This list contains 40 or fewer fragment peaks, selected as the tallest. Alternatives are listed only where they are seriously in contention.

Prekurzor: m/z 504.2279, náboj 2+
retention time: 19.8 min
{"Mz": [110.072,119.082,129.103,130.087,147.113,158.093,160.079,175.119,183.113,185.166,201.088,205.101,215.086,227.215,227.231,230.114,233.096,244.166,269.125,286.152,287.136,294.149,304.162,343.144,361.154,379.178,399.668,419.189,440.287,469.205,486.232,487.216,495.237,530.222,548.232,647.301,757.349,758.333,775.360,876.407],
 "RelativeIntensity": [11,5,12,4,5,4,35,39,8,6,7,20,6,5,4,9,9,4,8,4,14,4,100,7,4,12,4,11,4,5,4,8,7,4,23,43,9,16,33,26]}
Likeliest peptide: MTQVEDER
Reliability: almost certain
Modified residues: none
Elemental formula: C39H66N12O17S
Bond coverage: 7 of 7
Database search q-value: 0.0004
Protein: Myosin-11a isoform X1 (myh11a, A0A8M9QFE6)
Position in protein: 1862-1869
Taxon: Danio rerio
Order not shown by the fragments: none
Peak annotations: y1-NH3 at 158.093, y1 at 175.119, a2 at 205.101, b2-H2O at 215.086, internal TQ at 230.114, b2 at 233.096, y2-H2O at 286.152, y2-NH3 at 287.136, y2 at 304.162, b3-H2O at 343.144, b3 at 361.154, y6-H2O 2+ at 379.178, y3 at 419.189, y4-H2O at 530.222, y4 at 548.232, y5 at 647.301, y6-H2O at 757.349, y6-NH3 at 758.333, y6 at 775.360, y7 at 876.407

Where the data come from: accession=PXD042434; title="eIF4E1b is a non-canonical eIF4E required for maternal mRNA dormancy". Source species: Danio rerio. The sample was digested using trypsin. Fragment ions were generated by HCD.